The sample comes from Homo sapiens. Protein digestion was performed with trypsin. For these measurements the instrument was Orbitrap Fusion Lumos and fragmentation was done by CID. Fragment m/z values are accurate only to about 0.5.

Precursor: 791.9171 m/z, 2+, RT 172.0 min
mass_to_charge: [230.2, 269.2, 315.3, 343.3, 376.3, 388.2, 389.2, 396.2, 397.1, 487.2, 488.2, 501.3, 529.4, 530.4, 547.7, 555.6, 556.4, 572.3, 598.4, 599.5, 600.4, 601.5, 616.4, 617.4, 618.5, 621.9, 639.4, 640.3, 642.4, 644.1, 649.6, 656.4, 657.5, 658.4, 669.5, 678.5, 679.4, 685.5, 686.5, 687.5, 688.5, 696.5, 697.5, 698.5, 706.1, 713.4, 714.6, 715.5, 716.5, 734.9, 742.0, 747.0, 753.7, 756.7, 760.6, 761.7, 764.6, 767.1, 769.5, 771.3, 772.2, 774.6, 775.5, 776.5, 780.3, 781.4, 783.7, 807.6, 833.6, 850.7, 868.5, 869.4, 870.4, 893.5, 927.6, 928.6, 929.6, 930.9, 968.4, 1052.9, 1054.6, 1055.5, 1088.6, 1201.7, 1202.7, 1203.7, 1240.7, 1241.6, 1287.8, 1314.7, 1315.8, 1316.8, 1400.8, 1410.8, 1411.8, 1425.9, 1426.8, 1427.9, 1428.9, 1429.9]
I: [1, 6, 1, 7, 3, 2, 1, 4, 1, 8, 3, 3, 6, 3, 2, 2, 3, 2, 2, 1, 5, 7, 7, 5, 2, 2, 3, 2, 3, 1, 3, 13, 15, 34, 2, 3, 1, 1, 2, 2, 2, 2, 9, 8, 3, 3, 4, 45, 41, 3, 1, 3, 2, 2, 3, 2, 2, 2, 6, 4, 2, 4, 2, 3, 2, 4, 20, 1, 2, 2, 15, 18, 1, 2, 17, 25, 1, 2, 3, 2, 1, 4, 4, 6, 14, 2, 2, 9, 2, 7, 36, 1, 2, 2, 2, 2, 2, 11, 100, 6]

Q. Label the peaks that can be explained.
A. 269.2 [y2], 656.4 [y5], 868.5 [y7], 1240.7 [y10], 343.3 [b1], 529.4 [b2], 616.4 [b3], 715.5 [b4], 927.6 [b6], 1201.7 [b8], 1314.7 [b9], 1427.9 [b10], 639.4 [y5-NH3], 697.5 [b4-H2O], 501.3 [a2], 687.5 [a4], 530.4 [b2 iso1], 640.3 [y5-NH3 iso1]

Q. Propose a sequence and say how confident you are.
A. {"[TMT6plex]-LWSVPDC[Carbamidomethyl]NLLH": 0.99}

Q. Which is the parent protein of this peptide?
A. U4/U6 small nuclear ribonucleoprotein Prp4 (PRPF4, O43172), residues 257 to 267.

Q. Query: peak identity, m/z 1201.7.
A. m/z 1201.7 is identified as b8, representing the first 8 residues (LWSVPDCN), charge 1+.